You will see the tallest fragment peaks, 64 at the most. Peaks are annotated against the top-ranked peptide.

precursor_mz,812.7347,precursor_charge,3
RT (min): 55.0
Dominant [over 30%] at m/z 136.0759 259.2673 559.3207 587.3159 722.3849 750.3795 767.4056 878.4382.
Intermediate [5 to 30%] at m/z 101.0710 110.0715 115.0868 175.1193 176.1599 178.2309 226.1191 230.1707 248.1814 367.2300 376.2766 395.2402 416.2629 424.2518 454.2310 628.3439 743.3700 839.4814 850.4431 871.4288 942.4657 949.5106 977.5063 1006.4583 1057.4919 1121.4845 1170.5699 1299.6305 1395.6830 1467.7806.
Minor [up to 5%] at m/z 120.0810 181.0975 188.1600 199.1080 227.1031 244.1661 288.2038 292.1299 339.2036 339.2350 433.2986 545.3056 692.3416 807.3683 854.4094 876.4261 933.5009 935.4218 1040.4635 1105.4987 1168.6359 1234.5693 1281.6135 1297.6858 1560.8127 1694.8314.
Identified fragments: y1+ +R 175.1193 | y2+ +L 288.2038 | y3+ +Q 416.2629 | y4+ +E 545.3056 | y5+ +M[Oxidation] 692.3416 | y6+ +D 807.3683 | y7+ +Q 935.4218 | y8+ +A 1006.4583 | y9+ +D 1121.4845 | y10+ +L 1234.5693 | b1+ +[TMT6plex]-H 367.2300 | b2+ +G 424.2518 | b3+ +Y 587.3159 | b4+ +Y 750.3795 | b5+ +Q 878.4382 | b6+ +V 977.5063 | y5-CH4SO+ 628.3439 | y6-CH4SO+ 743.3700 | y7-CH4SO+ 871.4288 | y8-CH4SO+ 942.4657 | y9-CH4SO+ 1057.4919 | y10-CH4SO+ 1170.5699 | y12-CH4SO+ 1395.6830 | b9-H2O+ 1297.6858 | a1+ 339.2350 | a3+ 559.3207 | a4+ 722.3849 | a5+ 850.4431 | a6+ 949.5106 | internal PQ 226.1191 | internal YQ 292.1299 | internal PQL 339.2036 | internal PQLD 454.2310 | immonium Q 101.0710 | immonium H 110.0715 | immonium Y 136.0759 | intact tag 230.1707
Top candidate: [TMT6plex]-HGYYQVPQLDAQDM[Oxidation]EQLR
Confidence: near certain
Modified residues: a TMT 6/10/11-plex tag on the N-terminus and oxidation on M14; Chemical formula: C103[13C]4H163N28[15N]O34S; Theoretical neutral mass: 2435.1742 Da; Mass error: +3.3 ppm; Share of listed intensity explained: 76%; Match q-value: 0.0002; Protein match: Spore coat protein F-like protein YhcQ (yhcQ, P54601); Observed mass: 2435.182 Da; Residues the ladder does not order: P7-Q8

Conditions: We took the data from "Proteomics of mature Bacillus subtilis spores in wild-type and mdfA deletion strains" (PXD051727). Sampled organism(s): Bacillus subtilis PY79. Recorded for this sample: strain: PY79; material: mature spores; extract: high pH reversed-phase peptide fraction; fraction: 2. Proteins were subjected to digestion with trypsin. Acquired on Orbitrap Fusion.